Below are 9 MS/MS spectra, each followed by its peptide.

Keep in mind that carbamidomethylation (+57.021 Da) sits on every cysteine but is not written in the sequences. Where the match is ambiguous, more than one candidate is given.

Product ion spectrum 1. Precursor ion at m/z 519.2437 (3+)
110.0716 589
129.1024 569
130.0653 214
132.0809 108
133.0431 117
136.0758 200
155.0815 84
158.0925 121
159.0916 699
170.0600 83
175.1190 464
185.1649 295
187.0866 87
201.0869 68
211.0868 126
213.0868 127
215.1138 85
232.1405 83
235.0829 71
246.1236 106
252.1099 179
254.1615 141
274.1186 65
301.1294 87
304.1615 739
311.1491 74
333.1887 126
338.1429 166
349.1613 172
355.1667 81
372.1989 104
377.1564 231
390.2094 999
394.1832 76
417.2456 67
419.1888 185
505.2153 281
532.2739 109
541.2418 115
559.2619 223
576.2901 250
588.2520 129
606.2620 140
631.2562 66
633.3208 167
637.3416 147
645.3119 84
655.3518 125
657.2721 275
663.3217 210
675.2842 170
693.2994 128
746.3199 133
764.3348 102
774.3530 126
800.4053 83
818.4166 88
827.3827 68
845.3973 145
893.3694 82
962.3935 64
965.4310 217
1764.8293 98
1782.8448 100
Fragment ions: 110.0716 -> immonium H; 133.0431 -> immonium C(cam); 158.0925 -> y1-NH3; 175.1190 -> y1; 185.1649 -> a2; 304.1615 -> y2; 419.1888 -> y3; 532.2739 -> y4; 606.2620 -> y10-H2O 2+; 633.3208 -> y5; 827.3827 -> y7-H2O; 845.3973 -> y7
Proposed sequence: VINHSCPDTIDER
Estimated confidence: high, 99%
Also possible: none close
Explained intensity: 27%
Bond coverage: 6 of 12
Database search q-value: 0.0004

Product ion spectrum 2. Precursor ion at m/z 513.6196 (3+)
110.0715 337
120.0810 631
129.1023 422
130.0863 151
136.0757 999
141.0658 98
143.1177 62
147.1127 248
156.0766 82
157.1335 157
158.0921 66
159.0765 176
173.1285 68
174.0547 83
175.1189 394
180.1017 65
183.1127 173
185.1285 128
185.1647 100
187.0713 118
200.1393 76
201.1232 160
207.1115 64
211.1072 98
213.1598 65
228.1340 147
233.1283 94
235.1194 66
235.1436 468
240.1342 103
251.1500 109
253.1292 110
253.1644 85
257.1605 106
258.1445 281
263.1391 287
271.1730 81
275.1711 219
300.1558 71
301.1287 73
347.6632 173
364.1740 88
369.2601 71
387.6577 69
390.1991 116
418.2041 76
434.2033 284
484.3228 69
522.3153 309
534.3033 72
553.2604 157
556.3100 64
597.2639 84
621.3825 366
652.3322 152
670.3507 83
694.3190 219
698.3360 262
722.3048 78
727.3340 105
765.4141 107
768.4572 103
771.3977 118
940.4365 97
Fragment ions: 158.0921 -> y1-NH3; 175.1189 -> y1; 200.1393 -> a2; 211.1072 -> b2-NH3; 228.1340 -> b2; 556.3100 -> y9 2+; 768.4572 -> b7; 771.3977 -> y6
Proposed sequence: NILSLNLCNPPKR
Estimated confidence: fairly high, 90%
Also possible: none close
Explained intensity: 10%
Bond coverage: 4 of 12
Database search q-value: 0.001
Organism: Trichoplusia ni

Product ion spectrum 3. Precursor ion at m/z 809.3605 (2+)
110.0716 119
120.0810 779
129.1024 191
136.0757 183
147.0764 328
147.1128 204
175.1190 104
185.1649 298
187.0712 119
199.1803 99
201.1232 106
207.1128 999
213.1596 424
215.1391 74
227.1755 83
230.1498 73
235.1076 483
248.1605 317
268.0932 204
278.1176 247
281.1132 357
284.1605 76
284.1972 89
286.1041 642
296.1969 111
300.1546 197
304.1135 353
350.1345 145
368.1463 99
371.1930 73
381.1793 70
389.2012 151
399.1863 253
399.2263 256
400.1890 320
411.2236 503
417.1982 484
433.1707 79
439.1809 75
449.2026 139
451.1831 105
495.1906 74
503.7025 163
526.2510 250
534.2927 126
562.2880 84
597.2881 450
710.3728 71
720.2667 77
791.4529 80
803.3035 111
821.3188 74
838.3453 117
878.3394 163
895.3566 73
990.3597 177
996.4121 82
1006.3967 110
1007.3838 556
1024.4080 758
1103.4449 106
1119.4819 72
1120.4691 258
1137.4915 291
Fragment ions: 110.0716 -> immonium H; 120.0810 -> immonium F; 281.1132 -> y2; 300.1546 -> GEL internal; 350.1345 -> y3-H2O; 368.1463 -> y3; 439.1809 -> b8-H2O 2+; 503.7025 -> b9-H2O 2+; 720.2667 -> b6-NH3; 821.3188 -> b7-NH3; 838.3453 -> b7; 878.3394 -> b8-NH3; 996.4121 -> a9; 1006.3967 -> b9-H2O; 1007.3838 -> b9-NH3; 1024.4080 -> b9; 1119.4819 -> b10-H2O; 1120.4691 -> b10-NH3; 1137.4915 -> b10
Proposed sequence: QEHNNNTGELISFD
Estimated confidence: fairly high, 90%
Also possible: none close
Explained intensity: 31%
Bond coverage: 5 of 13
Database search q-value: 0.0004
Organism: Spodoptera frugiperda

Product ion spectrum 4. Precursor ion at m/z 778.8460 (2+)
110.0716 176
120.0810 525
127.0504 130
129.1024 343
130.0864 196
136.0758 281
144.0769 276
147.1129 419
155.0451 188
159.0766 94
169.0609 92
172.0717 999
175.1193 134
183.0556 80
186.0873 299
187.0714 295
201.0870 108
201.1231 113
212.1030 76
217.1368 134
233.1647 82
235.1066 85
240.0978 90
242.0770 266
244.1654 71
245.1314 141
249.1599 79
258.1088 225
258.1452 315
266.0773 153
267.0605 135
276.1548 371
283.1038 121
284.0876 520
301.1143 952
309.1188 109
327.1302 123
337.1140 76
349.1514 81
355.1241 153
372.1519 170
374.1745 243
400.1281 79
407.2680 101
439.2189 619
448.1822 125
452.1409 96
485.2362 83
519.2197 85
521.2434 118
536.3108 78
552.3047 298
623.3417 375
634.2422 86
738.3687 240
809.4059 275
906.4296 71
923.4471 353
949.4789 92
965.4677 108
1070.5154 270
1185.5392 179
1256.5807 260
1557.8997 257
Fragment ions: 120.0810 -> immonium F; 129.1024 -> y1-H2O; 130.0864 -> y1-NH3; 136.0758 -> immonium Y; 144.0769 -> a2; 147.1129 -> y1; 155.0451 -> b2-NH3; 159.0766 -> GE-CO internal; 169.0609 -> GE-H2O internal; 172.0717 -> b2; 186.0873 -> NA internal; 187.0714 -> GE internal; 201.0870 -> EA internal; 240.0978 -> GEA-H2O internal; 258.1088 -> GEA internal; 258.1452 -> y2-H2O; 276.1548 -> y2; 283.1038 -> b3-H2O; 284.0876 -> b3-NH3; 301.1143 -> b3; 355.1241 -> b4-NH3; 372.1519 -> b4; 439.2189 -> y3; 448.1822 -> ADFN internal; 552.3047 -> y4; 623.3417 -> y5; 634.2422 -> b6; 738.3687 -> y6; 809.4059 -> y7; 923.4471 -> y8; 1070.5154 -> y9; 1185.5392 -> y10; 1256.5807 -> y11
Proposed sequence: NGEADFNADALYEK
Estimated confidence: high, 99%
Also possible: none close
Explained intensity: 73%
Bond coverage: 12 of 13
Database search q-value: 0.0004

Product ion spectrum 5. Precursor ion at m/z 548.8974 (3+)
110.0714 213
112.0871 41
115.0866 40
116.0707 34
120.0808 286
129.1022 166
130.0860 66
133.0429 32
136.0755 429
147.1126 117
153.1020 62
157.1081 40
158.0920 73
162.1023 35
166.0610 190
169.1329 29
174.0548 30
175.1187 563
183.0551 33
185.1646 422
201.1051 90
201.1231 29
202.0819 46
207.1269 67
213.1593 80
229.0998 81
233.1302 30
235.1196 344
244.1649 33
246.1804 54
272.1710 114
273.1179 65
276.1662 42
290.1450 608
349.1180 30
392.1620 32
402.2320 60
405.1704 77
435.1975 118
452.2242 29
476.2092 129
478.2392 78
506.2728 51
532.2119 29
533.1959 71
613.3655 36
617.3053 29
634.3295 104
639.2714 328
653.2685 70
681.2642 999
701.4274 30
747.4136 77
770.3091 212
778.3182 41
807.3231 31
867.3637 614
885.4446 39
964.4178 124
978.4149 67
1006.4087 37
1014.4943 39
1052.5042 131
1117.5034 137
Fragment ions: 112.0871 -> immonium R-NH3; 136.0755 -> immonium Y; 157.1081 -> y1-H2O; 158.0920 -> y1-NH3; 175.1187 -> y1; 201.1051 -> MP-CO internal; 229.0998 -> MP internal; 273.1179 -> y2-NH3; 290.1450 -> y2; 392.1620 -> PMY internal; 405.1704 -> y3; 435.1975 -> b3; 476.2092 -> y4; 532.2119 -> b4-H2O; 533.1959 -> b4-NH3; 639.2714 -> y5; 653.2685 -> a5; 681.2642 -> b5; 770.3091 -> y6; 778.3182 -> b6; 867.3637 -> y7; 964.4178 -> y8; 978.4149 -> a8; 1006.4087 -> b8
Proposed sequence: RYDDMPPMYADDR
Estimated confidence: high, 99%
Also possible: none close
Explained intensity: 59%
Bond coverage: 9 of 12
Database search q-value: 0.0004
Organism: Spodoptera frugiperda

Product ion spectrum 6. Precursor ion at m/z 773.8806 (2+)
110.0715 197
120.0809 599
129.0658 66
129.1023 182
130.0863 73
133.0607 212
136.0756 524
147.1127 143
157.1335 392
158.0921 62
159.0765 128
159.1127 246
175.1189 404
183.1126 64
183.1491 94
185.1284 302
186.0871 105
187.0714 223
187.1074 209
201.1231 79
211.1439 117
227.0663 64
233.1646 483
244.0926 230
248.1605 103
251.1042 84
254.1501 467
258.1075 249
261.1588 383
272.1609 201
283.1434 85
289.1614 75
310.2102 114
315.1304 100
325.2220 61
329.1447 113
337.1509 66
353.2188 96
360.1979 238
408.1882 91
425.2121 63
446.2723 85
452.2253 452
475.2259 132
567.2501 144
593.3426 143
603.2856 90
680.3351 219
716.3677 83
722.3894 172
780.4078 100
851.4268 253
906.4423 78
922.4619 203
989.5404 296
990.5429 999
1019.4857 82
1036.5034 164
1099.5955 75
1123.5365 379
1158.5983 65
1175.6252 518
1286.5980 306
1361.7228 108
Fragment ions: 120.0809 -> immonium F; 136.0756 -> immonium Y; 158.0921 -> y1-NH3; 175.1189 -> y1; 233.1646 -> a2; 254.1501 -> ATV-H2O internal; 261.1588 -> b2; 272.1609 -> ATV internal; 315.1304 -> NAE internal; 446.2723 -> y4; 593.3426 -> y5; 722.3894 -> y6; 851.4268 -> y7; 922.4619 -> y8; 1019.4857 -> y9-NH3; 1036.5034 -> y9; 1123.5365 -> y10; 1286.5980 -> y11
Proposed sequence: LFYSNAEEFATVR
Estimated confidence: high, 99%
Also possible: none close
Explained intensity: 39%
Bond coverage: 9 of 12
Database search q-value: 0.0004
Organism: Spodoptera frugiperda

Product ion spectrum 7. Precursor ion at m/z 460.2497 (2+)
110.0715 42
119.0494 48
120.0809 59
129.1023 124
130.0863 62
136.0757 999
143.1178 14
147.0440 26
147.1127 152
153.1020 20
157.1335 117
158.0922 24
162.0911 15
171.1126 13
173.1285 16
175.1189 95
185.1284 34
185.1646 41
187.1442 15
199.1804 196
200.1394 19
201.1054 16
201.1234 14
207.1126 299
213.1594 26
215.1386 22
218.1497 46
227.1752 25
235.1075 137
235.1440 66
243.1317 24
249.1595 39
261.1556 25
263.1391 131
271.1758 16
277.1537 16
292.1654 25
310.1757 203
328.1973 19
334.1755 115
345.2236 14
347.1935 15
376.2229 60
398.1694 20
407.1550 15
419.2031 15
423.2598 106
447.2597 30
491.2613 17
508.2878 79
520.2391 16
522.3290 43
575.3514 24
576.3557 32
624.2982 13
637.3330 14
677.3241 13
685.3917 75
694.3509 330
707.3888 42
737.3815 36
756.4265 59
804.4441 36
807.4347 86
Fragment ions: 129.1023 -> y1-H2O; 130.0863 -> y1-NH3; 136.0757 -> immonium Y; 147.1127 -> y1; 185.1646 -> VL-CO internal; 207.1126 -> a2; 213.1594 -> VL internal; 235.1075 -> b2; 235.1440 -> YV-CO internal; 249.1595 -> LY-CO internal; 263.1391 -> YV internal; 277.1537 -> LY internal; 292.1654 -> y2-H2O; 310.1757 -> y2; 334.1755 -> AYV internal; 376.2229 -> YVL internal; 398.1694 -> b3; 423.2598 -> y3; 447.2597 -> AYVL internal; 522.3290 -> y4; 685.3917 -> y5; 756.4265 -> y6
Proposed sequence: YAYVLYK
Estimated confidence: high, 99%
Also possible: none close
Explained intensity: 62%
Bond coverage: 6 of 6
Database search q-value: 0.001

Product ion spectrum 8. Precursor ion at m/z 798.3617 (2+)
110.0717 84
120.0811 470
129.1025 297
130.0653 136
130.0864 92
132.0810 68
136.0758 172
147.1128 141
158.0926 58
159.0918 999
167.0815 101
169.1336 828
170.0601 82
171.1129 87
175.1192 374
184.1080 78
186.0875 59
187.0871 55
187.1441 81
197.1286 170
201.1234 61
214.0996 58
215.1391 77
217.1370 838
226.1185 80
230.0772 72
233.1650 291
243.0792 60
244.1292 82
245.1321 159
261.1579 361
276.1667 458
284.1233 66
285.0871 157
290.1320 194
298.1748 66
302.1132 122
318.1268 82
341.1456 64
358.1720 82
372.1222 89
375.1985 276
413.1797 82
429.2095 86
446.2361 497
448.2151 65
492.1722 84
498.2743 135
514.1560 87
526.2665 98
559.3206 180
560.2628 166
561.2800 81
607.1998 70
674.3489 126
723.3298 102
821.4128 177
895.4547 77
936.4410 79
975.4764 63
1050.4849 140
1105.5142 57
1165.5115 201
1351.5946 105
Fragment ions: 120.0811 -> immonium F; 129.1025 -> y1-H2O; 130.0864 -> y1-NH3; 147.1128 -> y1; 158.0926 -> AN-CO internal; 159.0918 -> immonium W; 186.0875 -> AN internal; 217.1370 -> a2; 230.0772 -> DN internal; 244.1292 -> y2-NH3; 245.1321 -> b2; 261.1579 -> y2; 290.1320 -> MW-CO internal; 302.1132 -> WD internal; 318.1268 -> MW internal; 358.1720 -> y3-NH3; 375.1985 -> y3; 429.2095 -> y4-NH3; 446.2361 -> y4; 492.1722 -> DNDF internal; 559.3206 -> y5; 674.3489 -> y6; 821.4128 -> y7; 936.4410 -> y8; 1050.4849 -> y9; 1165.5115 -> y10; 1351.5946 -> y11
Proposed sequence: IMWDNDFDIANNK
Estimated confidence: high, 99%
Also possible: none close
Explained intensity: 55%
Bond coverage: 11 of 12
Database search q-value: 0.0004

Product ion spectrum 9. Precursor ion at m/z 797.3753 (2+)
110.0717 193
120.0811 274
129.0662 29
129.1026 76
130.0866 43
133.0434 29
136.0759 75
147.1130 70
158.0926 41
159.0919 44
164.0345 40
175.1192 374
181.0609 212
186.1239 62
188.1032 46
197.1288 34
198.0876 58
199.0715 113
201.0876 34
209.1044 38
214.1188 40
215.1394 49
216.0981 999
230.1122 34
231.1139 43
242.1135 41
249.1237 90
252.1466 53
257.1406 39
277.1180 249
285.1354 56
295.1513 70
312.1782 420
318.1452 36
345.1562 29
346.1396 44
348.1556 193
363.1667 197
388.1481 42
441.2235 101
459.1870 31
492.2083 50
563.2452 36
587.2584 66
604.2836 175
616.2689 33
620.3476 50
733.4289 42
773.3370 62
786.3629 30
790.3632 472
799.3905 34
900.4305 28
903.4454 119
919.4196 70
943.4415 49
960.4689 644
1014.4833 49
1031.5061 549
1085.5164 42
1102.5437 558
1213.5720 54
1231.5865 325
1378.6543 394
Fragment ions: 110.0717 -> immonium H; 120.0811 -> immonium F; 129.0662 -> AG internal; 136.0759 -> immonium Y; 158.0926 -> y1-NH3; 159.0919 -> immonium W; 175.1192 -> y1; 188.1032 -> a2; 198.0876 -> b2-H2O; 199.0715 -> b2-NH3; 201.0876 -> EA internal; 216.0981 -> b2; 249.1237 -> FE-CO internal; 277.1180 -> FE internal; 295.1513 -> y2-NH3; 312.1782 -> y2; 345.1562 -> b3-H2O; 346.1396 -> b3-NH3; 348.1556 -> FEA internal; 363.1667 -> b3; 441.2235 -> y3; 492.2083 -> b4; 563.2452 -> b5; 587.2584 -> y4-NH3; 604.2836 -> y4; 616.2689 -> b6-H2O; 773.3370 -> y5-NH3; 790.3632 -> y5; 903.4454 -> y6; 943.4415 -> y7-NH3; 960.4689 -> y7; 1014.4833 -> y8-NH3; 1031.5061 -> y8; 1085.5164 -> y9-NH3; 1102.5437 -> y9; 1213.5720 -> y10-H2O; 1231.5865 -> y10; 1378.6543 -> y11
Proposed sequence: SQFEAAGIWYEHR
Estimated confidence: high, 99%
Also possible: none close
Explained intensity: 85%
Bond coverage: 11 of 12
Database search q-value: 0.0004

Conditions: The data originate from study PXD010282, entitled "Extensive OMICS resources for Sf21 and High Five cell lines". Organisms in this study: Spodoptera frugiperda and Trichoplusia ni. Digest: trypsin. Fragment m/z values are singly charged equivalents where a charge could be assigned, and as recorded otherwise.